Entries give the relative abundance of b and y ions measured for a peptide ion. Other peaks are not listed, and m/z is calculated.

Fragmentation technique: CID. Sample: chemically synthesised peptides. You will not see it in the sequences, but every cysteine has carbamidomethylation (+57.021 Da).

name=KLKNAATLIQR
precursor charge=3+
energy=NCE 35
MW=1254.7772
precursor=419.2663
mass/charge;I(rel) %;Annotation
175.12;38.1;y1
208.63;9.5;y3²⁺
242.19;19.0;b2
265.18;14.3;y4²⁺
303.18;52.4;y2
313.70;57.1;b6²⁺
315.70;23.8;y5²⁺
364.23;23.8;b7²⁺
370.28;9.5;b3
416.26;9.5;y3
477.31;14.3;b9²⁺
507.81;9.5;y9²⁺
529.35;66.7;y4
555.36;28.6;b5
564.35;61.9;y10²⁺
626.40;28.6;b6
630.39;100.0;y5
727.45;9.5;b7
840.53;4.8;b8
$$$$

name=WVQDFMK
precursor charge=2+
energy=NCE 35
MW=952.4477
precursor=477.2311
mass/charge;I(rel) %;Annotation
147.11;1.5;y1
278.15;1.5;y2
286.15;27.7;b2
384.19;3.1;y6²⁺
414.21;4.6;b3
425.22;4.6;y3
529.24;3.1;b4
540.25;10.8;y4
668.31;100.0;y5
767.38;10.8;y6
807.35;3.1;b6
$$$$

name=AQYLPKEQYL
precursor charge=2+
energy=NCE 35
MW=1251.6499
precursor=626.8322
mass/charge;I(rel) %;Annotation
200.10;45.2;b2
295.17;38.7;y2
340.68;3.2;y5²⁺
363.17;22.6;b3
415.72;6.5;b7²⁺
423.22;9.7;y3
445.75;48.4;y7²⁺
476.25;19.4;b4
479.75;83.9;b8²⁺
527.28;100.0;y8²⁺
552.27;12.9;y4
561.28;35.5;b9²⁺
573.30;12.9;b5
591.31;19.4;y9²⁺
680.36;6.5;y5
701.40;6.5;b6
777.41;38.7;y6
830.44;6.5;b7
890.50;12.9;y7
958.50;87.1;b8
1053.56;83.9;y8
1121.56;3.2;b9
$$$$

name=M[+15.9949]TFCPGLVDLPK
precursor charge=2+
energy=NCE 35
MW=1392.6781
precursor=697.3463
mass/charge;I(rel) %;Annotation
244.17;9.0;y2
249.09;12.0;b2
357.25;8.0;y3
396.16;14.0;b3
419.76;2.0;y8²⁺
472.28;12.0;y4
499.77;3.0;y9²⁺
556.19;23.0;b4
571.34;19.0;y5
573.30;4.0;y10²⁺
684.43;2.0;y6
741.45;6.0;y7
823.35;8.0;b7
838.50;100.0;y8
922.42;7.0;b8
998.53;55.0;y9
1037.44;7.0;b9
1145.60;28.0;y10
1150.53;16.0;b10
1246.65;2.0;y11
$$$$

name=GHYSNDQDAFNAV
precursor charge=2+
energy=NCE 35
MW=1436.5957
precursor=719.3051
mass/charge;I(rel) %;Annotation
303.17;3.0;y3
337.63;3.0;b6²⁺
358.15;1.0;b3
450.23;4.0;y4
521.27;2.0;y5
559.23;4.0;b5
568.23;3.0;b10²⁺
625.25;17.0;b11²⁺
636.30;3.0;y6
660.77;100.0;b12²⁺
674.25;6.0;b6
764.36;3.0;y7
802.31;7.0;b7
917.34;7.0;b8
988.38;18.0;b9
1135.44;19.0;b10
1249.49;6.0;b11
$$$$

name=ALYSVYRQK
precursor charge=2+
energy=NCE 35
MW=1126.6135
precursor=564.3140
mass/charge;I(rel) %;Annotation
185.13;6.0;b2
275.17;4.0;y2
347.21;1.0;y5²⁺
348.19;8.0;b3
390.72;10.0;y6²⁺
431.27;12.0;y3
435.22;6.0;b4
472.25;100.0;y7²⁺
491.26;2.0;b8²⁺
528.80;18.0;y8²⁺
534.29;6.0;b5
594.34;44.0;y4
693.40;18.0;y5
697.36;2.0;b6
780.44;48.0;y6
853.46;9.0;b7
943.50;30.0;y7
981.52;9.0;b8
$$$$

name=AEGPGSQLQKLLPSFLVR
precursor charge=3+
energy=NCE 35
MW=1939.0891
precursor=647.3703
mass/charge;I(rel) %;Annotation
355.16;2.0;b4
359.72;12.0;y6²⁺
416.26;1.0;y7²⁺
499.21;2.0;b6
534.34;3.0;y4
536.85;2.0;y9²⁺
555.30;18.0;b11²⁺
600.88;2.0;y10²⁺
611.84;69.0;b12²⁺
621.37;4.0;y5
627.27;2.0;b7
660.37;1.0;b13²⁺
718.42;100.0;y6
721.45;2.0;y12²⁺
740.36;2.0;b8
764.96;1.0;y13²⁺
793.47;2.0;y14²⁺
831.51;6.0;y7
833.96;1.0;b16²⁺
842.00;7.0;y15²⁺
868.42;5.0;b9
870.51;36.0;y16²⁺
883.50;2.0;b17²⁺
944.59;1.0;y8
1109.59;1.0;b11
1222.68;4.0;b12
$$$$

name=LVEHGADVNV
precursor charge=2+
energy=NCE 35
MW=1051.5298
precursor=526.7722
mass/charge;I(rel) %;Annotation
213.16;6.0;b2
232.13;33.0;y2
331.20;7.0;y3
342.20;1.0;b3
411.21;12.0;b8²⁺
446.22;14.0;y4
468.23;100.0;b9²⁺
470.23;2.0;y9²⁺
479.26;3.0;b4
517.26;38.0;y5
574.28;1.0;y6
607.32;12.0;b6
711.34;2.0;y7
722.35;19.0;b7
821.42;84.0;b8
840.38;11.0;y8
935.46;29.0;b9
939.45;1.0;y9
$$$$

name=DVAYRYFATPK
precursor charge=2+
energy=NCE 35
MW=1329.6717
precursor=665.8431
mass/charge;I(rel) %;Annotation
215.10;14.0;b2
286.14;26.0;b3
441.75;17.0;y7²⁺
449.20;19.0;b4
523.28;45.0;y8²⁺
558.80;83.0;y9²⁺
608.33;19.0;y10²⁺
768.37;2.0;b6
882.48;100.0;y7
1045.55;25.0;y8
1116.58;22.0;y9
$$$$

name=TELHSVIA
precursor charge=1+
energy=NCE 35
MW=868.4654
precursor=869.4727
mass/charge;I(rel) %;Annotation
481.24;10.0;b4
526.30;9.0;y5
568.27;11.0;b5
639.38;14.0;y6
667.34;71.0;b6
780.43;100.0;b7
$$$$

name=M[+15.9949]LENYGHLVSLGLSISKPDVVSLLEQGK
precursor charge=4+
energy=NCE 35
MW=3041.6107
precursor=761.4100
mass/charge;I(rel) %;Annotation
261.13;4.0;b2
332.19;5.0;y3
387.72;4.0;y7²⁺
390.17;3.0;b3
431.18;5.0;b7²⁺
437.26;2.0;y8²⁺
438.25;2.0;y12³⁺
461.24;21.0;y4
467.26;2.0;y13³⁺
486.79;1.0;y9²⁺
487.72;8.0;b8²⁺
504.21;3.0;b4
504.96;2.0;y14³⁺
533.97;1.0;y15³⁺
537.26;10.0;b9²⁺
544.30;4.0;y10²⁺
571.66;16.0;y16³⁺
574.32;49.0;y5
580.77;15.0;b10²⁺
592.83;5.0;y11²⁺
620.33;3.0;b17³⁺
628.37;17.0;y18³⁺
637.32;9.0;b11²⁺
652.68;8.0;b18³⁺
656.88;21.0;y12²⁺
657.38;25.0;y19³⁺
665.83;33.0;b12²⁺
667.28;17.0;b5
687.40;21.0;y6
690.40;12.0;y20³⁺
691.02;10.0;b19³⁺
700.39;42.0;y13²⁺
722.37;22.0;b13²⁺
724.05;14.0;b20³⁺
724.30;19.0;b6
773.78;5.0;y22³⁺
774.44;44.0;y7
786.08;14.0;b22³⁺
792.79;6.0;y23³⁺
800.45;60.0;y15²⁺
822.43;19.0;b15²⁺
823.77;10.0;b23³⁺
847.14;12.0;y24³⁺
856.99;20.0;y16²⁺
861.36;32.0;b7
865.94;20.0;b16²⁺
873.50;15.0;y8
885.50;100.0;y17²⁺
904.48;16.0;b25³⁺
928.17;47.0;y26³⁺
929.99;17.0;b17²⁺
942.05;10.0;y18²⁺
947.17;9.0;b26³⁺
966.18;15.0;b27³⁺
972.57;11.0;y9
974.44;5.0;b8
978.52;8.0;b18²⁺
985.56;41.0;y19²⁺
1035.10;18.0;y20²⁺
1036.03;21.0;b19²⁺
1073.51;9.0;b9
1085.56;56.0;b20²⁺
1087.60;6.0;y10
1091.64;3.0;y21²⁺
1135.10;18.0;b21²⁺
1160.54;5.0;b10
1178.61;13.0;b22²⁺
1184.65;12.0;y11
1188.68;1.0;y23²⁺
1235.16;4.0;b23²⁺
1273.62;3.0;b11
1291.70;2.0;b24²⁺
1327.23;1.0;y25²⁺
1330.65;3.0;b12
$$$$

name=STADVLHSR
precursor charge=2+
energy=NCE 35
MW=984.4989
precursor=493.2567
mass/charge;I(rel) %;Annotation
175.12;3.0;y1
189.09;8.0;b2
260.12;1.0;b3
262.15;17.0;y2
306.18;6.0;y5²⁺
363.70;10.0;y6²⁺
375.15;15.0;b4
399.21;100.0;y3
449.74;13.0;y8²⁺
474.22;12.0;b5
512.29;52.0;y4
587.30;4.0;b6
611.36;24.0;y5
724.36;10.0;b7
726.39;21.0;y6
797.43;30.0;y7
811.39;2.0;b8
$$$$